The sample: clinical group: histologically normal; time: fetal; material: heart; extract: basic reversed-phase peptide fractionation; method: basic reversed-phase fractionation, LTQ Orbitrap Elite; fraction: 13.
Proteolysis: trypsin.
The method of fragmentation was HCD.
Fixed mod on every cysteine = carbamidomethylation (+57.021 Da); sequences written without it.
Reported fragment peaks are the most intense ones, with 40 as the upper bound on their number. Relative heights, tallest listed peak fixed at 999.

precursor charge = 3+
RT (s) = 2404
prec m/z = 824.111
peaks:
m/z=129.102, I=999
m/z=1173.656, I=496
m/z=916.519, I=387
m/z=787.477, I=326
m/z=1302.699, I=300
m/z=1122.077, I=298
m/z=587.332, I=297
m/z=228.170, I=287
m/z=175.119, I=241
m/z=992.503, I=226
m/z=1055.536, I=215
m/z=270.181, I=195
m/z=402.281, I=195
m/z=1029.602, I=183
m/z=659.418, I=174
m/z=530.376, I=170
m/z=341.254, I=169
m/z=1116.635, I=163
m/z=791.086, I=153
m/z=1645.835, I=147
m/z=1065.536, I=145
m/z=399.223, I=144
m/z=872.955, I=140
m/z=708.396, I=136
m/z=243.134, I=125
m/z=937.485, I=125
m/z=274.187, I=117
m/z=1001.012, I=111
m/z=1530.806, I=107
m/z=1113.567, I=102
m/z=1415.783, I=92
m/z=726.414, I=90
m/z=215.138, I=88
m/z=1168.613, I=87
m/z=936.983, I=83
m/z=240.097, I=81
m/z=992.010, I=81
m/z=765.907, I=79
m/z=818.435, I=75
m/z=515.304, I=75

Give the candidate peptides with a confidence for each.
VKLEQQVDDLEGSLEQEKKVR - near certain, 99%

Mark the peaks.
175.119 is y1, 215.138 is LE-CO internal, 228.170 is b2, 243.134 is LE internal, 274.187 is y2, 341.254 is b3, 402.281 is y3, 515.304 is y8 2+, 530.376 is y4, 587.332 is y10 2+, 659.418 is y5, 708.396 is y12 2+, 726.414 is b6, 765.907 is y13 2+, 787.477 is y6, 791.086 is y20 3+, 818.435 is p-NH3 3+, 872.955 is y15 2+, 916.519 is y7, 936.983 is y16 2+, 937.485 is y16 2+ isotope, 992.010 is y17-H2O 2+, 992.503 is y17-NH3 2+, 1001.012 is y17 2+, 1029.602 is y8, 1055.536 is b9, 1065.536 is y18 2+, 1113.567 is y19-NH3 2+, 1116.635 is y9, 1122.077 is y19 2+, 1168.613 is b10, 1173.656 is y10, 1302.699 is y11, 1415.783 is y12, 1530.806 is y13, 1645.835 is y14